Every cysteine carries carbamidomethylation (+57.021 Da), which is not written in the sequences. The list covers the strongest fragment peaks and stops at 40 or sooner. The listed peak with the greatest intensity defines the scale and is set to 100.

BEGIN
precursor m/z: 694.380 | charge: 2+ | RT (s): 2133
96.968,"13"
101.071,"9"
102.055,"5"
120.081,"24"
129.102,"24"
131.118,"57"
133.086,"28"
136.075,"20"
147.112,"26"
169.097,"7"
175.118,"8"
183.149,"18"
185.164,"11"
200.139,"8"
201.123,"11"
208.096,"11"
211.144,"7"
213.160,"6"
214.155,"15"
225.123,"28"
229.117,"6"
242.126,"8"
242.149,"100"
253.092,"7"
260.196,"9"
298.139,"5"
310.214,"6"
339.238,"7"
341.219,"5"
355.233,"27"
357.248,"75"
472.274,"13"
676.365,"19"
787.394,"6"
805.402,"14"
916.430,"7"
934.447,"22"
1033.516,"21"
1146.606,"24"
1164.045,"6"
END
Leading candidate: LQLVEEGFDPLK
Match probability: 99%
Modifications: none | Calculated monoisotopic mass: 1386.7395 Da | Intensity explained: 75% | Bond coverage: 9 of 11 | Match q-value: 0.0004 | Protein: Long-chain fatty acid transport protein 6 (Slc27a6, E9Q9W4) | Observed mass: 1386.745 Da | Order not shown by the fragments: L1-Q2, G7-F8
Peak identities:
| m/z | ion |
|---|---|
| 101.071 | imm. Q |
| 102.055 | imm. E |
| 120.081 | imm. F |
| 129.102 | y1-H2O+ |
| 147.112 | y1+ |
| 183.149 | int(PL-CO) |
| 185.164 | int(LV-CO) |
| 201.123 | int(VE-CO) |
| 211.144 | int(PL) |
| 213.160 | int(LV) |
| 214.155 | a2+ |
| 225.123 | b2-NH3+ |
| 229.117 | int(VE) |
| 242.149 | b2+ |
| 260.196 | y2+ |
| 339.238 | y3-H2O+ |
| 341.219 | int(QLV) |
| 355.233 | b3+ |
| 357.248 | y3+ |
| 472.274 | y4+ |
| 676.365 | y6+ |
| 787.394 | y7-H2O+ |
| 805.402 | y7+ |
| 916.430 | y8-H2O+ |
| 934.447 | y8+ |
| 1033.516 | y9+ |
| 1146.606 | y10+ |

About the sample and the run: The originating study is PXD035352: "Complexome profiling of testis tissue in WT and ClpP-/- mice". Source organism: Mus musculus. enzyme=trypsin. Spectra were acquired by HCD fragmentation; the instrument was Q Exactive.